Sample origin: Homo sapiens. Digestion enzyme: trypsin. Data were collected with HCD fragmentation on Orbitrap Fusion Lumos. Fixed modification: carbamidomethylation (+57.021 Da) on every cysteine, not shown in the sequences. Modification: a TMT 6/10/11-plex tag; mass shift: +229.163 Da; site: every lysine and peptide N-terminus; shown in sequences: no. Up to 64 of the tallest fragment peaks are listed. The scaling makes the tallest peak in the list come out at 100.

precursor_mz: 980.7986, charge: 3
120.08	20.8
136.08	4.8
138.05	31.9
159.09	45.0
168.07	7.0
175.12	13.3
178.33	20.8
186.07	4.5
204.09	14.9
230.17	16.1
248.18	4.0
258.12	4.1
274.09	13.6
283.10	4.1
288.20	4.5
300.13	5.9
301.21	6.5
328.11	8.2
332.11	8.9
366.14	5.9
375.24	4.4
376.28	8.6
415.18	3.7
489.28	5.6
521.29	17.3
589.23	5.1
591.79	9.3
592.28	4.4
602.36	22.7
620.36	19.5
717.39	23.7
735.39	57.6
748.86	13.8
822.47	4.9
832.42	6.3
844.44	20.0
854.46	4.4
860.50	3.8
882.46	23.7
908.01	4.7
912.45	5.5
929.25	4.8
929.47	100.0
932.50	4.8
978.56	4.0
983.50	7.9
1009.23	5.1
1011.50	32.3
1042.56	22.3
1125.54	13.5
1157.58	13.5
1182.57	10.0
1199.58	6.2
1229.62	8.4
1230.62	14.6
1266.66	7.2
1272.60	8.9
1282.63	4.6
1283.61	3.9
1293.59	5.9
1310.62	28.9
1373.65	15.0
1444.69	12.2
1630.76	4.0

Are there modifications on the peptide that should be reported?
No, none to report.

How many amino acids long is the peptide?
The peptide has 24 residues.

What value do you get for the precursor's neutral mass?
2939.374 Da, which is the difference m/z − 1.00728 multiplied by 3.

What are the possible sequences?
AGYVDFENGQWATDDIPDDLNSIR, 0.99

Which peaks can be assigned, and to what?
imm F = 120.08; imm Y = 136.08; imm W = 159.09; y1 = 175.12; cleaved tag = 230.17; int. WA = 258.12; y2 = 288.20; int. NGQ = 300.13; b1 = 301.21; int. PDD = 328.11; int. TDD = 332.11; y3 = 375.24; y4 = 489.28; b3 = 521.29; y5 = 602.36; b4 = 620.36; y6 = 717.39; b5 = 735.39; y7 = 832.42; a6 = 854.46; b6 = 882.46; y8 = 929.47; a7 = 983.50; b7 = 1011.50; y9 = 1042.56; b8 = 1125.54; y10 = 1157.58; b9 = 1182.57; y11 = 1272.60; a10 = 1282.63; b10-NH3 = 1293.59; b10 = 1310.62; y12 = 1373.65; y13 = 1444.69; y14 = 1630.76

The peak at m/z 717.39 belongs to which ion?
m/z 717.39 corresponds to y6, i.e. the last 6 residues (DLNSIR), charge 1+.